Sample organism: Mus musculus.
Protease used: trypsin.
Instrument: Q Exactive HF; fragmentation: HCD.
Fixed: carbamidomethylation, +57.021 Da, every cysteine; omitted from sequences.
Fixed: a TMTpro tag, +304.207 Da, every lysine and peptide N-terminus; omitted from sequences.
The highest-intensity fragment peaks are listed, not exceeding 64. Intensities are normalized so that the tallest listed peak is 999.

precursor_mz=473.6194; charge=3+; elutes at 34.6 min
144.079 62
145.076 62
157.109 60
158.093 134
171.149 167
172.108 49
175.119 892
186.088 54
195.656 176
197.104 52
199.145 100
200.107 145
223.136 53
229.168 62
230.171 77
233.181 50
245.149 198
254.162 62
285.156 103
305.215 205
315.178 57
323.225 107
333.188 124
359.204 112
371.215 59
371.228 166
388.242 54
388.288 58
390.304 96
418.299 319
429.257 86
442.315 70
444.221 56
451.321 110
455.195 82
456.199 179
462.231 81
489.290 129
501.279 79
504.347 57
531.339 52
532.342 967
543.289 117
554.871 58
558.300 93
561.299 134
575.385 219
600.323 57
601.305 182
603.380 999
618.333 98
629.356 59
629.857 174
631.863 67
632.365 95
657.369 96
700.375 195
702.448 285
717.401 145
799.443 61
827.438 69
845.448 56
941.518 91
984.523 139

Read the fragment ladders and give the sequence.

The precursor sits at m/z 473.6194 with charge 3+, so the neutral mass is 1417.836 Da.

The y-ion series, read from the C-terminus, with a start of 19.018 (water plus a proton):
y1 175.119: +156.101 = R
y3 388.242: +213.123 = a mass that would fit G + R, or N + V
y4 489.290: +101.048 = T
y5 618.333: +129.043 = E
y6 717.401: +99.068 = V
Delta mass, final y ion to intact peptide (MH+): 701.44 = a gap (residues unknown)

b ions read from the N-terminal end; the starting point is a proton (1.007):
b1 418.299: +417.292 = L/I with the terminal +304.21
b2 532.342: +114.043 = N
b3 603.380: +71.038 = A
b4 702.448: +99.068 = V

From these steps alone: LNAVVET[213.123 Da]R. Leu and Ile weigh the same, so both are written L.

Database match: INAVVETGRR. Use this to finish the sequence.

- GR: calculated 213.123, observed 213.123
The peptide's calculated mass is 1417.833 Da.

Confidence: 99%
Peak annotations:
mz,ion
175.119,y1
388.242,y3
489.290,y4
245.149,y4++
618.333,y5
717.401,y6
359.204,y6++
501.279,y9++
418.299,b1
532.342,b2
603.380,b3
702.448,b4
157.109,y1-H2O
158.093,y1-NH3
371.215,y3-NH3
600.323,y5-H2O
601.305,y5-NH3
700.375,y6-NH3
799.443,y7-NH3
984.523,y9-NH3
390.304,a1
504.347,a2
575.385,a3
171.149,internal-VV-CO
186.088,internal-NA
199.145,internal-VV
285.156,internal-NAV
315.178,internal-TGR
444.221,internal-ETGR
305.215,whole tag